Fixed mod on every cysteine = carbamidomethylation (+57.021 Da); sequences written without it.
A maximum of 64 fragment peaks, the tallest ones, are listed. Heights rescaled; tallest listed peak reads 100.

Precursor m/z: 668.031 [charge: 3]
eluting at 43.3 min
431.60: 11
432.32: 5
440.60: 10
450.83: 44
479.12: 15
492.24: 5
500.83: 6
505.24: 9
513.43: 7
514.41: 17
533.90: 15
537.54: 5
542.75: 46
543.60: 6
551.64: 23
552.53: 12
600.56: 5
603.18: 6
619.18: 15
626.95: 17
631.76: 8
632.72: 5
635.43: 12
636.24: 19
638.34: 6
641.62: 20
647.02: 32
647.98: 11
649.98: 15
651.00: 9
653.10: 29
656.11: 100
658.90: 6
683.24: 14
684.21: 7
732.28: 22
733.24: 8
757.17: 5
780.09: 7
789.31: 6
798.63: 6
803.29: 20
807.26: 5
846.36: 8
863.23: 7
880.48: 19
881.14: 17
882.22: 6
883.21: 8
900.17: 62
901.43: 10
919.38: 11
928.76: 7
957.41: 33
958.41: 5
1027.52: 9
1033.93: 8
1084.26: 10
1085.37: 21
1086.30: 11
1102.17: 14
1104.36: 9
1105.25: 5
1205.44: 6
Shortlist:
#1 QLLAHSFTFGPAIETLEK (confidence 99%)
Explained intensity: 44%; Cleavages seen: 9 of 17; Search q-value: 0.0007; Taxon: Trichococcus patagoniensis; Observed mass: 2001.071 Da
Ion assignments:
y5	619.18
y6	732.28
y7	803.29
y8	900.17
y8++	450.83
y9	957.41
y9++	479.12
y10	1104.36
y11	1205.44
y11++	603.18
y16++	881.14
b10++	551.64
b12++	636.24
b15++	807.26
b10-NH3	1085.37
b10-H2O++	542.75
b13-H2O++	683.24
b17-H2O++	919.38
y6 isotope	733.24
y9 isotope	958.41
b10-NH3 isotope	1086.30
y10 isotope	1105.25

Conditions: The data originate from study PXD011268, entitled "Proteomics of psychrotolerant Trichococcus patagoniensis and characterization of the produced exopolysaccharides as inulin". The sample originates from Trichococcus patagoniensis. Sample details: strain: DSM 18806T; material: cells; treatment: growth at 0 °C; extract: French press lysate, in-gel tryptic digest; fraction: gel slice b. Proteolytic enzyme: trypsin. These are CID spectra acquired on LTQ Orbitrap. Fragment tolerance: 0.5 m/z.